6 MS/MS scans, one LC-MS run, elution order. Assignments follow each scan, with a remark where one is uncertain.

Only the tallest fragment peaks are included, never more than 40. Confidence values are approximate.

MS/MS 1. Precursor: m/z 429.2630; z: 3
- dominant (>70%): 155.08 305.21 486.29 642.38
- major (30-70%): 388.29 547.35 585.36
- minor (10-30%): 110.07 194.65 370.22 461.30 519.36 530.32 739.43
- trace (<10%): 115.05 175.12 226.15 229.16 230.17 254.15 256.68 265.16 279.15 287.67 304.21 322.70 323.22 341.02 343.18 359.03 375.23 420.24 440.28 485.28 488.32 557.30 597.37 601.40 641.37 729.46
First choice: [+304.2071]-N[+0.9840]HQLIVTR
ID confidence: moderate
Identified fragments: 175.12 -> y1, 375.23 -> y3, 488.32 -> y4, 601.40 -> y5, 729.46 -> y6, 420.24 -> b1, 557.30 -> b2, 279.15 -> b2^2, 343.18 -> b3^2, 110.07 -> H immonium, 305.21 -> cleaved tag

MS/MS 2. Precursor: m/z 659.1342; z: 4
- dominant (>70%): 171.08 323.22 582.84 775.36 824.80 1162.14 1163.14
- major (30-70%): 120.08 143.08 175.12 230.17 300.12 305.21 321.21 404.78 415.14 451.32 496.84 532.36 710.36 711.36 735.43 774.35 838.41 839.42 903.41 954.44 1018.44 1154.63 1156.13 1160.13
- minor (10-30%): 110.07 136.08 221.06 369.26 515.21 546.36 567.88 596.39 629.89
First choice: [+304.2071]-K[+304.2071]ALAAAGYDVE[+14.0157]K[+304.2071]NNSR
ID confidence: moderate
Identified fragments: 175.12 -> y1, 582.84 -> y7^2, 369.26 -> b1^2, 404.78 -> b2^2, 496.84 -> b4^2, 532.36 -> b5^2, 567.88 -> b6^2, 596.39 -> b7^2, 735.43 -> b9^2, 136.08 -> Y immonium, 305.21 -> cleaved tag

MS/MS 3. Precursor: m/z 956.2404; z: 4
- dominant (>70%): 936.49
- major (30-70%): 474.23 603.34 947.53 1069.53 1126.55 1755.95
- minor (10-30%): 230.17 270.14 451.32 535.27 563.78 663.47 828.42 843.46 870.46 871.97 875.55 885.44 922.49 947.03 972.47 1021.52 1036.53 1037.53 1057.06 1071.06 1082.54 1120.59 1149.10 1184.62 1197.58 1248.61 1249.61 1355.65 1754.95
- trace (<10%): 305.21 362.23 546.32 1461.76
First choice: [+304.2071]-GPSGPP[+15.9949]GPDGNK[+304.2071]GEP[+15.9949]GVVGAVGTAGPSGPSGLP[+15.9949]GER
ID confidence: moderate
Identified fragments: 474.23 -> y4, 828.42 -> y8, 885.44 -> y9, 972.47 -> y10, 1069.53 -> y11, 535.27 -> y11^2, 1126.55 -> y12, 563.78 -> y12^2, 1197.58 -> y13, 1355.65 -> y15, 362.23 -> b1, 546.32 -> b3, 603.34 -> b4, 870.46 -> b7, 1082.54 -> b9, 843.46 -> b12^2, 871.97 -> b13^2, 936.49 -> b14^2, 1021.52 -> b16^2, 1071.06 -> b17^2, 1120.59 -> b18^2, 1149.10 -> b19^2, 1184.62 -> b20^2, 270.14 -> P[+15.9949]GV internal, 305.21 -> cleaved tag

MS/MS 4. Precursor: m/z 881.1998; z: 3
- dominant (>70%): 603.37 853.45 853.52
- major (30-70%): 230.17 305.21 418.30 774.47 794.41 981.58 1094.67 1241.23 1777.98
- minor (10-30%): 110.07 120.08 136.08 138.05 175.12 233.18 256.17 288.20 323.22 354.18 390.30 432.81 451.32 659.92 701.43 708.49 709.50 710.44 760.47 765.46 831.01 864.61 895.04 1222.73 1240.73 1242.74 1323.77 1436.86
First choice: no reliable match

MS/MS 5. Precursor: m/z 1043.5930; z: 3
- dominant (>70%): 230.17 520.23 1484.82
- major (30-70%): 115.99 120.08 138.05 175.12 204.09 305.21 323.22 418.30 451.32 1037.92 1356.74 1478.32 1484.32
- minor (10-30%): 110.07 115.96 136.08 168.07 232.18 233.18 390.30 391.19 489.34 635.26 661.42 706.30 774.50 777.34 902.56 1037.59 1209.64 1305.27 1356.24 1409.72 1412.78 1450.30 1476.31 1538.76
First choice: [+304.2071]-LATALQK[+304.2071]LE[+14.0157]EAEK[+304.2071]AADESER
ID confidence: moderate
Next best: [+304.2071]-LATALQK[+304.2071]LEE[+14.0157]AEK[+304.2071]AADESER (very weak)
Identified fragments (first sequence): 175.12 -> y1, 391.19 -> y3, 520.23 -> y4, 635.26 -> y5, 706.30 -> y6, 777.34 -> y7, 1209.64 -> y8, 1409.72 -> y10, 1538.76 -> y11, 1356.24 -> y19^2, 418.30 -> b1, 489.34 -> b2, 661.42 -> b4, 774.50 -> b5, 902.56 -> b6, 1305.27 -> b16^2, 390.30 -> a1, 1037.59 -> p-H2O^3, 1037.92 -> p-NH3^3, 305.21 -> cleaved tag, 1356.74 -> y19^2 13C

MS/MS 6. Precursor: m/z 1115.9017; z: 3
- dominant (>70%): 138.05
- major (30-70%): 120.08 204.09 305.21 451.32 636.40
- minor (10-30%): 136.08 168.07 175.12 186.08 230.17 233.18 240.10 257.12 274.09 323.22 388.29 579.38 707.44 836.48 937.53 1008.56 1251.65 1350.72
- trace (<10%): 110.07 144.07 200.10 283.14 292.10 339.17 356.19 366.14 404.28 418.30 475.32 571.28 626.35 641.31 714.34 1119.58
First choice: QQVEGTAQEAVSAAGAAAQQVVDQATEAGQK[+304.2071]
ID confidence: strong
Identified fragments: 451.32 -> y1, 579.38 -> y2, 636.40 -> y3, 707.44 -> y4, 836.48 -> y5, 937.53 -> y6, 1008.56 -> y7, 1251.65 -> y9, 1350.72 -> y10, 257.12 -> b2, 356.19 -> b3, 714.34 -> b7, 240.10 -> b2-NH3, 339.17 -> b3-NH3, 200.10 -> AAG internal, 305.21 -> cleaved tag

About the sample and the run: Sampled organism(s): Homo sapiens. Cleavage enzyme: trypsin. For these measurements the instrument was Orbitrap Exploris 480 and fragmentation was done by HCD.